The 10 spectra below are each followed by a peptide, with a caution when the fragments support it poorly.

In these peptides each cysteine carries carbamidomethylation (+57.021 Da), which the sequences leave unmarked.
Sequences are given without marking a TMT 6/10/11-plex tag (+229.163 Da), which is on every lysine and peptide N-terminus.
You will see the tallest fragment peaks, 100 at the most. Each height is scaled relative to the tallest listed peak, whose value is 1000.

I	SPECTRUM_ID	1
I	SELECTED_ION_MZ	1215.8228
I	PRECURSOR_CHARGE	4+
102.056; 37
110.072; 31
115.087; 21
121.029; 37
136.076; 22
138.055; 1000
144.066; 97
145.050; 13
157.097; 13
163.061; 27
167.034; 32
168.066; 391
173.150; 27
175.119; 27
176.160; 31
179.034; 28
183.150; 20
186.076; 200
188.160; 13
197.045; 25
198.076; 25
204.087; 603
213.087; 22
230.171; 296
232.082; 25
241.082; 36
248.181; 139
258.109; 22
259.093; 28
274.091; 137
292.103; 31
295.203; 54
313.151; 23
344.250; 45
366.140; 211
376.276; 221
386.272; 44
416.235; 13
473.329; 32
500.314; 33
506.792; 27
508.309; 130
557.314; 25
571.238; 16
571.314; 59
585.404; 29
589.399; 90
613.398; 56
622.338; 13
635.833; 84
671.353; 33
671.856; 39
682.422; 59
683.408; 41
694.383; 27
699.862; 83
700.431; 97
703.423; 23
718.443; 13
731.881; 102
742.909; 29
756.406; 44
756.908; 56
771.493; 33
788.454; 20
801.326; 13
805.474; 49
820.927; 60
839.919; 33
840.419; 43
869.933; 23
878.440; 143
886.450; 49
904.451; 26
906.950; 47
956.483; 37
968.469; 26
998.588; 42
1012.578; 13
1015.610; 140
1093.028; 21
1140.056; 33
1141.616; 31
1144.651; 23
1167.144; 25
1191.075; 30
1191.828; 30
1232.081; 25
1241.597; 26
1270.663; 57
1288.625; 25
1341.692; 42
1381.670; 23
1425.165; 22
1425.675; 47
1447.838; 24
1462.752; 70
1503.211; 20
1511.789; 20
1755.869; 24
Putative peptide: RNLSPSQEEAGLEDGVSGEIS(+79.97)DTELEQTDSCAEPLSEGRK via the M+2 peak
Assignment confidence: very likely, 85%
Not ruled out: RNLSPSQEEAGLEDGVSGEISDT(+79.97)ELEQTDSCAEPLSEGRK via the M+2 peak (long shot, 5%); RNLSPSQEEAGLEDGVS(+79.97)GEISDTELEQTDSCAEPLSEGRK via the M+2 peak (long shot, 5%)
Localization is not certain.
PTMs: phosphorylation on S21
Formula: C190[13C]8H324N53[15N]2O82PS
Calculated monoisotopic mass: 4857.2541 Da
Backbone bonds with an ion: 25 of 39
Protein's organism: Homo sapiens
Peak labels, assuming the first:
- y1, 376.28
- y3, 589.40
- y3++, 295.20
- y4, 718.44
- y5, 805.47
- y7, 1015.61
- y7++, 508.31
- y8, 1144.65
- y11, 1462.75
- y11++, 731.88
- y13++, 839.92
- y15++, 968.47
- y18++, 1140.06
- b1, 386.27
- b2, 500.31
- b3, 613.40
- b4, 700.43
- b7, 1012.58
- b7++, 506.79
- b8, 1141.62
- b8++, 571.31
- b9, 1270.66
- b9++, 635.83
- b10, 1341.69
- b10++, 671.35
- b11++, 699.86
- b12++, 756.41
- b13++, 820.93
- b14, 1755.87
- b14++, 878.44
- b15++, 906.95
- b16++, 956.48
- b19++, 1093.03
- y5-NH3, 788.45
- y7-NH3, 998.59
- y20-H3PO4++, 1232.08
- y21-H3PO4++, 1288.63
- y24-H3PO4++, 1425.17
- y26-H3PO4++, 1503.21
- b4-H2O, 682.42
- b4-NH3, 683.41
- b14-NH3++, 869.93
- b22-H3PO4++, 1241.60
- a3, 585.40
- int(EAG), 258.11
- int(PSQ), 313.15
- int(PSQEE), 571.24
- immonium E, 102.06
- cleaved tag, 230.17
- b10++ iso1, 671.86
- b12++ iso1, 756.91
- y13++ iso1, 840.42
- y24-H3PO4++ iso1, 1425.68

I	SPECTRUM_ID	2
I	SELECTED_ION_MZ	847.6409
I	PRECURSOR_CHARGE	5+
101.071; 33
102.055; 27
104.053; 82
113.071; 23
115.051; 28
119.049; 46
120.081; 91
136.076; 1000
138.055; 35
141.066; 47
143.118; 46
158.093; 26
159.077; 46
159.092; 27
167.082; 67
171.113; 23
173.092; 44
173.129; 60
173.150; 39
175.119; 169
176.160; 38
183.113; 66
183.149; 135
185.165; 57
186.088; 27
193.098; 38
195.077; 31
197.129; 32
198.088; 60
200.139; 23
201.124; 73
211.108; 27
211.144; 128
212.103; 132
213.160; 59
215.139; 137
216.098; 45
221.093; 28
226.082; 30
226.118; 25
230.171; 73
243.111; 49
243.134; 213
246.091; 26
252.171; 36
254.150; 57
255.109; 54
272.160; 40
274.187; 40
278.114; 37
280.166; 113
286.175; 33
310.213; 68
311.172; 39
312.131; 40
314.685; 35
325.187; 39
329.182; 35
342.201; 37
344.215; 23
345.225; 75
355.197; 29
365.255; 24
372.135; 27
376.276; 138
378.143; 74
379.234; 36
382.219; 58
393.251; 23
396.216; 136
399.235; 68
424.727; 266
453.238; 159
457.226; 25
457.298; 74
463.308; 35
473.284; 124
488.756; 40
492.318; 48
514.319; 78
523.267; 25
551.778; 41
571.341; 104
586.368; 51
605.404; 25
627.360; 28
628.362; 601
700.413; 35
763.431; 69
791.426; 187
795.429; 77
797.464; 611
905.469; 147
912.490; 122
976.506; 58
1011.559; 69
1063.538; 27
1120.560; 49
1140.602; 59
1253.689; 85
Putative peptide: GGLGGGYGGASGMGGITAVTVNQSLLS(+79.97)PLVLEVDPNIQAVR
Assignment confidence: likely, 80%
Not ruled out: GGLGGGYGGASGMGGITAVTVNQS(+79.97)LLSPLVLEVDPNIQAVR (long shot, 10%)
Localization is not certain.
Protein's organism: Homo sapiens
Peak labels, assuming the first:
- y1, 175.12
- y2, 274.19
- y3, 345.23
- y4, 473.28
- y5, 586.37
- y6, 700.41
- y7, 797.46
- y7++, 399.24
- y8, 912.49
- y9, 1011.56
- y10, 1140.60
- y11, 1253.69
- b2, 344.22
- b3, 457.30
- b4, 514.32
- b5, 571.34
- b6, 628.36
- b7, 791.43
- b9, 905.47
- b10, 976.51
- b11, 1063.54
- b12, 1120.56
- y1-NH3, 158.09
- a7, 763.43
- int(GG), 115.05
- int(AS-H2O), 141.07
- int(GL-CO), 143.12
- int(AS), 159.08
- int(GL), 171.11
- int(TA), 173.09
- int(VT-CO), 173.13
- int(VT-H2O), 183.11
- int(PL-CO), 183.15
- int(LV-CO), 185.17
- int(GGA), 186.09
- int(GY-CO), 193.10
- int(IT-H2O), 197.13
- int(QS-H2O), 198.09
- int(VT), 201.12
- int(PL), 211.14
- int(PN), 212.10
- int(LV), 213.16
- int(IT), 215.14
- int(QS), 216.10
- int(GY), 221.09
- int(NQ), 243.11
- int(LE), 243.13
- int(GMG), 246.09
- int(GIT-H2O), 254.15
- int(GIT), 272.16
- int(GGY), 278.11
- int(ITA), 286.18
- int(PLV), 310.21
- int(QSL-H2O), 311.17
- int(PNI), 325.19
- int(QSL), 329.18
- int(VLE), 342.20
- int(LS(+79.97)P), 378.14
- int(LEVD), 457.23
- immonium Q, 101.07
- immonium E, 102.06
- immonium M, 104.05
- immonium Y, 136.08
- cleaved tag, 230.17

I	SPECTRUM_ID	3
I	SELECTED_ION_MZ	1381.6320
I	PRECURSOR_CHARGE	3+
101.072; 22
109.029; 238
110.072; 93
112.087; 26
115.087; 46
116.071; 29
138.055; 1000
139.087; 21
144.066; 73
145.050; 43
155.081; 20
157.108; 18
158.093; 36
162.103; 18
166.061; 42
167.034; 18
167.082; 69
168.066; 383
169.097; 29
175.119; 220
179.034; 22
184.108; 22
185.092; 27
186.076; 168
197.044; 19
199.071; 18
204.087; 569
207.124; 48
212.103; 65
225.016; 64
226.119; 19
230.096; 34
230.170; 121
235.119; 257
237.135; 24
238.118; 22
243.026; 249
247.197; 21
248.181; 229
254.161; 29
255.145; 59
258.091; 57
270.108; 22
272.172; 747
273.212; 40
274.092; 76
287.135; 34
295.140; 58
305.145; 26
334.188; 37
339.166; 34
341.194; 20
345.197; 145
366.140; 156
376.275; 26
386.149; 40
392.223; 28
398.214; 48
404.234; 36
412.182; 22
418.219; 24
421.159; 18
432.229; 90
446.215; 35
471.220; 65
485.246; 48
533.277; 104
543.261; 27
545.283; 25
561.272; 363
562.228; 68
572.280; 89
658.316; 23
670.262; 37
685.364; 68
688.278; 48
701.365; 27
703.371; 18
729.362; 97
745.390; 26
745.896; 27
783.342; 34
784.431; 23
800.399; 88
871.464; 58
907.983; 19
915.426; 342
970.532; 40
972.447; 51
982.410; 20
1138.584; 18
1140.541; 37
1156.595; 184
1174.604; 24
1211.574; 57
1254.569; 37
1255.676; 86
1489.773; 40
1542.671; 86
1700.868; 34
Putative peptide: no peptide assigned

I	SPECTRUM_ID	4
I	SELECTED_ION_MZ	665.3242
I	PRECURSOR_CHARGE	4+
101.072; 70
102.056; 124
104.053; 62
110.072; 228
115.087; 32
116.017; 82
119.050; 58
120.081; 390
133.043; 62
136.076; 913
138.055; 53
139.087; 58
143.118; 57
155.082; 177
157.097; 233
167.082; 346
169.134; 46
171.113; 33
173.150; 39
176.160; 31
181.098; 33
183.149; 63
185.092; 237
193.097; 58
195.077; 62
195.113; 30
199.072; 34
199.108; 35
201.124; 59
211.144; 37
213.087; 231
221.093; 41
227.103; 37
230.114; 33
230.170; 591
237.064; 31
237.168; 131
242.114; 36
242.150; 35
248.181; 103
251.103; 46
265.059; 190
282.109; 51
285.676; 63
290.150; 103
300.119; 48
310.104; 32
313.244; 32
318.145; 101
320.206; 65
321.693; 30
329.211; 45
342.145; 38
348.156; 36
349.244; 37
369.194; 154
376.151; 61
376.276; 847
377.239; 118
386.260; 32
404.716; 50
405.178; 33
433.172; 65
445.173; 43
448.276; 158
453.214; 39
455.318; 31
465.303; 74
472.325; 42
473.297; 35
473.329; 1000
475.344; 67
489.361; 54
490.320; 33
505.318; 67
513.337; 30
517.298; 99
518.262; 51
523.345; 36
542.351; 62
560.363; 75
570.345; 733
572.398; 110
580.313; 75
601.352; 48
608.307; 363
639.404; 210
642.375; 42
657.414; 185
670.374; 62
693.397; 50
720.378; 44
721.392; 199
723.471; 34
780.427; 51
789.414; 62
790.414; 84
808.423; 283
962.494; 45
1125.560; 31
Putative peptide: no confident match

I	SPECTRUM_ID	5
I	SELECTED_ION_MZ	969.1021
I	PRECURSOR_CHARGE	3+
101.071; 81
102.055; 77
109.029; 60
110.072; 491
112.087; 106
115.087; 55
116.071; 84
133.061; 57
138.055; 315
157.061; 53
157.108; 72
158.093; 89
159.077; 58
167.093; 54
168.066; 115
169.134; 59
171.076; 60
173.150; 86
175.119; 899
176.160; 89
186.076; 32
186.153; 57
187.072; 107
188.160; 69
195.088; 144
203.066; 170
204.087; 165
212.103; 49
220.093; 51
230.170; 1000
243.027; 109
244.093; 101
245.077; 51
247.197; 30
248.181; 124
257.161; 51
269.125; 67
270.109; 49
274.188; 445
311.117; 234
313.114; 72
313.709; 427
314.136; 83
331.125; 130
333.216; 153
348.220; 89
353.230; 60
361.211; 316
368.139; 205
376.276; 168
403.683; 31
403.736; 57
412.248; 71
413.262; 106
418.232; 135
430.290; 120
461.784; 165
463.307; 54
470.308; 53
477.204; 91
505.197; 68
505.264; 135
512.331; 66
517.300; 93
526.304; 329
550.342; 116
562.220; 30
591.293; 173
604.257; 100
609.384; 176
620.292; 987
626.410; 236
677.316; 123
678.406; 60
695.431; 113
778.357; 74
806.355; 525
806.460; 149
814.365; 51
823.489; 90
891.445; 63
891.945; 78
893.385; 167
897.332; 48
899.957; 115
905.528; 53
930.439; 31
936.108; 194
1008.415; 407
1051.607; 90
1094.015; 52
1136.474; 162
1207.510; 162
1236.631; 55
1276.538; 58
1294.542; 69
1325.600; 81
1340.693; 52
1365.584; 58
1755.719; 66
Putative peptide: MGSDGESDQASATSSDEVQS(+79.97)PVRVR via the M+1 peak
Assignment confidence: near certain, 99%
PTMs: phosphorylation on S20
Formula: C109[13C]4H188N34[15N]O50PS
Calculated monoisotopic mass: 2903.2807 Da
Backbone bonds with an ion: 17 of 24
Protein's organism: Homo sapiens
Peak labels:
- y1, 175.12
- y2, 274.19
- y3, 430.29
- y5, 626.41
- y5++, 313.71
- b1, 361.21
- b2, 418.23
- b3, 505.26
- b4, 620.29
- b5, 677.32
- b6, 806.36
- b7, 893.39
- b8, 1008.42
- b9, 1136.47
- b10, 1207.51
- b11, 1294.54
- b12, 1365.58
- b16, 1755.72
- y1-H2O, 157.11
- y1-NH3, 158.09
- y2-NH3, 257.16
- y3-NH3, 413.26
- y4-NH3, 512.33
- y5-NH3, 609.38
- y6-H3PO4, 695.43
- y6-H3PO4++, 348.22
- y7-H3PO4, 823.49
- y7-H3PO4++, 412.25
- y8-H3PO4++, 461.78
- y9-H3PO4, 1051.61
- y9-H3PO4++, 526.30
- y12-H3PO4, 1340.69
- y17-H3PO4++, 899.96
- y21-H3PO4++, 1094.02
- b11-H2O, 1276.54
- a1, 333.22
- a6, 778.36
- precursor-H3PO4+++, 936.11
- int(AS), 159.08
- int(GE), 187.07
- int(SD), 203.07
- int(DQ), 244.09
- int(DE), 245.08
- int(SDQ-H2O), 313.11
- int(SDQ), 331.13
- int(PVR), 353.23
- immonium Q, 101.07
- immonium E, 102.06
- immonium R-NH3, 112.09
- cleaved tag, 230.17

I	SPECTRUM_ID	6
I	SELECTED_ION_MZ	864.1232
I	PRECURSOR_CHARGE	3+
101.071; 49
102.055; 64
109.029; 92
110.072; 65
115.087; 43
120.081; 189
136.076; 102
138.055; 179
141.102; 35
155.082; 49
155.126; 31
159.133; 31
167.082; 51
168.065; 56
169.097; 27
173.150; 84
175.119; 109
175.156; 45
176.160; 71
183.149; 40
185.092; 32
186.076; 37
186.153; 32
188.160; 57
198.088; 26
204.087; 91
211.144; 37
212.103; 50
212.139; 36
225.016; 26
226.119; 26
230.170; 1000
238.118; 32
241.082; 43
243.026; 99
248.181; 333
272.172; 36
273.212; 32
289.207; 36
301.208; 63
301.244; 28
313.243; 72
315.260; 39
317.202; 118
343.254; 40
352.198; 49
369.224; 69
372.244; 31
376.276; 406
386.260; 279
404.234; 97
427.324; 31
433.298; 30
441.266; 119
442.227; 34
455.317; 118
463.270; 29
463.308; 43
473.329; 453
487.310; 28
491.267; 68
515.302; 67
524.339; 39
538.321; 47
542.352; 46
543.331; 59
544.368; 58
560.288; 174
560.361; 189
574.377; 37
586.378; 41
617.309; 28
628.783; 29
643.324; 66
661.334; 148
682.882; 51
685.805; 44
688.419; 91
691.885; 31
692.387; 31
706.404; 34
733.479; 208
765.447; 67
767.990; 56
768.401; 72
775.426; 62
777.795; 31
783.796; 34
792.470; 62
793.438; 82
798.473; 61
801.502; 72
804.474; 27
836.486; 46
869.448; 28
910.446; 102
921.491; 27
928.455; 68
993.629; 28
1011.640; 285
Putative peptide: unassigned

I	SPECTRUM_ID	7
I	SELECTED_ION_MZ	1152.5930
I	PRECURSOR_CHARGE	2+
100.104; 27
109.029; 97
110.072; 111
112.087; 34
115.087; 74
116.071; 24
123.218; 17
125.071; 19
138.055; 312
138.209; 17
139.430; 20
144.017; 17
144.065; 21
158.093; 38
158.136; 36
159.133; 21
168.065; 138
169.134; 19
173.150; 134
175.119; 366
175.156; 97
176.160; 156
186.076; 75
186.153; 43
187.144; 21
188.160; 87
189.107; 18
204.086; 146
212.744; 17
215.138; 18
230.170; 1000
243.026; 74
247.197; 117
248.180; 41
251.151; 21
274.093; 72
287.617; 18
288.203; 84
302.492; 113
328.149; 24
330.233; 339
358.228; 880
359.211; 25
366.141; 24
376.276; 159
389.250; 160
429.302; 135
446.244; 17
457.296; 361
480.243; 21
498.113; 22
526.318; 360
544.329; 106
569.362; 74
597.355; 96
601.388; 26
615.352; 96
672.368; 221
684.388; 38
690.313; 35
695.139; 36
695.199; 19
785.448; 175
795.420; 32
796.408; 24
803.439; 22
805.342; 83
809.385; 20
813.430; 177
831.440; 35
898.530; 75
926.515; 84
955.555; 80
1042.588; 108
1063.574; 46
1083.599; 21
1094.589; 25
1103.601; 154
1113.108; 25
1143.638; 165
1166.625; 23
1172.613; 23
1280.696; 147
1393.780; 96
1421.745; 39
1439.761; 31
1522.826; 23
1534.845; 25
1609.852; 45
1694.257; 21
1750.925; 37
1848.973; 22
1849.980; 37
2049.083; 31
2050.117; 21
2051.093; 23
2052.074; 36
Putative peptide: QVS(+79.97)ASELHTSGILGPETLR
Assignment confidence: very likely, 95%
PTMs: phosphorylation on S3
Formula: C93[13C]4H164N26[15N]O35P
Calculated monoisotopic mass: 2303.1725 Da
Mass error: -0.5 ppm
Backbone bonds with an ion: 15 of 18
Protein's organism: Homo sapiens
Peak labels:
- y1, 175.12
- y2, 288.20
- y3, 389.25
- y6, 672.37
- y7, 785.45
- y8, 898.53
- y9, 955.56
- y10, 1042.59
- y11, 1143.64
- y12, 1280.70
- y13, 1393.78
- y14, 1522.83
- y15, 1609.85
- b1, 358.23
- b2, 457.30
- y1-NH3, 158.09
- y18-H3PO4, 1848.97
- b3-H3PO4, 526.32
- b4-H3PO4, 597.36
- b5-H3PO4, 684.39
- b6-H3PO4, 813.43
- b7-H3PO4, 926.52
- b8-H3PO4, 1063.57
- b12-H3PO4, 1421.75
- b13-H3PO4, 1534.85
- a1, 330.23
- a2, 429.30
- precursor-H3PO4++, 1103.60
- int(TL-CO), 187.14
- int(TL), 215.14
- int(LH), 251.15
- int(PET), 328.15
- immonium H, 110.07
- immonium R-NH3, 112.09
- cleaved tag, 230.17
- y18-H3PO4 iso1, 1849.98

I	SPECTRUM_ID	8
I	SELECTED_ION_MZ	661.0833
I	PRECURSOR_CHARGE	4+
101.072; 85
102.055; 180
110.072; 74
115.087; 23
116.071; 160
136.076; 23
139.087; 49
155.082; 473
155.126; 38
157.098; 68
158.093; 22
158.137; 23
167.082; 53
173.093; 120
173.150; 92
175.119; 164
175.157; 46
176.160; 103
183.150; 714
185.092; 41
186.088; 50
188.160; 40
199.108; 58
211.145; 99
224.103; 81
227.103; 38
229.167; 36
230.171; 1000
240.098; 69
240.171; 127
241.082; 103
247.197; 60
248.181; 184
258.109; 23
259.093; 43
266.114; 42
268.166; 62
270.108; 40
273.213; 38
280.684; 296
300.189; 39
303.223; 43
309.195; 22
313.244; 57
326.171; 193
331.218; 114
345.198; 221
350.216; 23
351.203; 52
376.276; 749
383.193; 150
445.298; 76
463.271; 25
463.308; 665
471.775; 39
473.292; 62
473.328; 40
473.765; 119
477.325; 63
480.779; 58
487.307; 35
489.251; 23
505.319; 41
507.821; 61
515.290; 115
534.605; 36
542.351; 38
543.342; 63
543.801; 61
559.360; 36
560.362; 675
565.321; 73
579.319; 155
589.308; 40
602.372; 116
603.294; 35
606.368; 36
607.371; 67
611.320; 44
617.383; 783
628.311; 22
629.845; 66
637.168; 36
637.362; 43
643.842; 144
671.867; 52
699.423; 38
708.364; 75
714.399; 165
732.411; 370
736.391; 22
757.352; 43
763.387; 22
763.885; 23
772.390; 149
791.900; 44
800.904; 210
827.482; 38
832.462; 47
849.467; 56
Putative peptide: DGSNKS(+79.97)GAEEQGPIDGPSK via the M+1 peak
Assignment confidence: near certain, 99%
PTMs: phosphorylation on S6
Formula: C99[13C]12H182N26[15N]3O42P
Calculated monoisotopic mass: 2639.3048 Da
Backbone bonds with an ion: 12 of 18
Protein's organism: Homo sapiens
Peak labels:
- y1, 376.28
- y2, 463.31
- y3, 560.36
- y3++, 280.68
- y4, 617.38
- y4++, 309.20
- y5, 732.41
- y7++, 471.78
- b1, 345.20
- b3, 489.25
- b4, 603.29
- b5++, 480.78
- b8++, 628.31
- b10++, 757.35
- y2-H2O, 445.30
- y3-H2O, 542.35
- y4-H2O++, 300.19
- y5-H2O, 714.40
- y6-H2O, 827.48
- y14-H3PO4++, 791.90
- b6-H3PO4++, 515.29
- b7-H3PO4++, 543.80
- b8-H3PO4++, 579.32
- b9-H3PO4++, 643.84
- b10-H3PO4++, 708.36
- b11-H3PO4++, 772.39
- b12-H3PO4++, 800.90
- int(GP), 155.08
- int(PS-CO), 157.10
- int(QG-CO), 158.09
- int(PS-H2O), 167.08
- int(PI-CO), 183.15
- int(PS), 185.09
- int(QG), 186.09
- int(PI), 211.15
- int(EQ-H2O), 240.10
- int(EE-H2O), 241.08
- int(EQ), 258.11
- int(EE), 259.09
- int(GPI), 268.17
- int(DGP), 270.11
- int(PID), 326.17
- int(GPID), 383.19
- immonium Q, 101.07
- immonium E, 102.06
- cleaved tag, 230.17

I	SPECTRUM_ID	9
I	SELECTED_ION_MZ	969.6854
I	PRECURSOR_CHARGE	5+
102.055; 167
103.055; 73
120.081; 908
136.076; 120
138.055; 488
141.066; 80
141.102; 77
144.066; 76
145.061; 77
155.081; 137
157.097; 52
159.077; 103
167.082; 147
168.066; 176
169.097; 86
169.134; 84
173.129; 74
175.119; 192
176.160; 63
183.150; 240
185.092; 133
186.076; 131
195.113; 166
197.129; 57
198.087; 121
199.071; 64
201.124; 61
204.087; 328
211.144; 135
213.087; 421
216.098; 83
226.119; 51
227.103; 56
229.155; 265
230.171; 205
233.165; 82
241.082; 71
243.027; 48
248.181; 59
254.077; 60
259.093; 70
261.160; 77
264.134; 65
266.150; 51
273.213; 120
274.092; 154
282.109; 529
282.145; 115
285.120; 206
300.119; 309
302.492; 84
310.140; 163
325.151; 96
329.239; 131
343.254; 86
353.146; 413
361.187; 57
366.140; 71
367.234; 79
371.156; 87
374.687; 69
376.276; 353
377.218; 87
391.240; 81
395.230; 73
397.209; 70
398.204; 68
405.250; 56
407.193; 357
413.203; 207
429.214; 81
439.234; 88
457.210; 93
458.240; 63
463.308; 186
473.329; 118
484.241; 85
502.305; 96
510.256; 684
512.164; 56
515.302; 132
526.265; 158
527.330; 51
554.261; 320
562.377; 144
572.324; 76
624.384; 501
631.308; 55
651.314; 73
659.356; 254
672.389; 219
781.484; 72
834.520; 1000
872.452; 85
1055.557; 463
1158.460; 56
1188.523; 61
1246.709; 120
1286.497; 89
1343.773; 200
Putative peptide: not identified

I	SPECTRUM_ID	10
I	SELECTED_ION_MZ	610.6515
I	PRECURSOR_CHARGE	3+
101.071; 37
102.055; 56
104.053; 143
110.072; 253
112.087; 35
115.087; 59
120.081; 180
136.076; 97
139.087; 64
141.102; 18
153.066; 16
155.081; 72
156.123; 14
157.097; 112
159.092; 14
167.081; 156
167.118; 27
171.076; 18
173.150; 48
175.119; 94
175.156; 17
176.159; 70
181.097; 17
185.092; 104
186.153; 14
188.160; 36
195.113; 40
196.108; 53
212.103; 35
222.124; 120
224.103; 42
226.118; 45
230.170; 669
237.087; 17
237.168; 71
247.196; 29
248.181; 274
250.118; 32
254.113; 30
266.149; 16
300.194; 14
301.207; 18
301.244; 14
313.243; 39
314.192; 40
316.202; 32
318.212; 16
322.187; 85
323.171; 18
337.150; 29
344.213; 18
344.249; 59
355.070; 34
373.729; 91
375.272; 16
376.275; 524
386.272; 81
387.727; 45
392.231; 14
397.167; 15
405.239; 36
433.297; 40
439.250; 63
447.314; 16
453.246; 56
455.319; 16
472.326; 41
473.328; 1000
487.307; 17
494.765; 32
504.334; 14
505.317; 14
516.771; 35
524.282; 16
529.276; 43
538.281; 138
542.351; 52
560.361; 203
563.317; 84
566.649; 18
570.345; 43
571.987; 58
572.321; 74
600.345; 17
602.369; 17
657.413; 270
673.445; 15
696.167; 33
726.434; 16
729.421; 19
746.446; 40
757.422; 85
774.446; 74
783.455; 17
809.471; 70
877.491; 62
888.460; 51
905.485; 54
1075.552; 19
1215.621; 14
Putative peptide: RGPSFMTS(+79.97)PSPK
Assignment confidence: toss-up, 55%
Not ruled out: RGPSFMT(+79.97)SPSPK (toss-up, 45%)
Localization is not certain.
Protein's organism: Homo sapiens
Peak labels, assuming the first:
- y1, 376.28
- y2, 473.33
- y2++, 237.17
- y3, 560.36
- y4, 657.41
- b1, 386.27
- b4++, 314.19
- b5, 774.45
- b5++, 387.73
- b6, 905.49
- b6++, 453.25
- y2-H2O, 455.32
- y3-H2O, 542.35
- y5-H3PO4, 726.43
- b5-NH3, 757.42
- b6-NH3, 888.46
- b7-H2O++, 494.77
- b8-H3PO4, 1075.55
- b8-H3PO4++, 538.28
- a5, 746.45
- a6, 877.49
- int(GP), 155.08
- int(PS-CO), 157.10
- int(PS-H2O), 167.08
- int(PS), 185.09
- immonium M, 104.05
- immonium R-NH3, 112.09
- immonium F, 120.08
- cleaved tag, 230.17

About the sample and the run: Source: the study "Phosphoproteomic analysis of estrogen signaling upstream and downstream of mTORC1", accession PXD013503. Taxonomy: Homo sapiens. The study examines how estrogen signaling in breast cancer cells acts upstream and downstream of mTORC1 by comparing phosphoproteomes of cells treated with estrogen alone or with estrogen plus the mTOR inhibitor rapamycin. The samples were TMT-labelled and pooled, and each run holds all conditions mixed. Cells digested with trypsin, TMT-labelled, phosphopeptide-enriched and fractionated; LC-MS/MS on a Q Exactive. Data were collected on Q Exactive.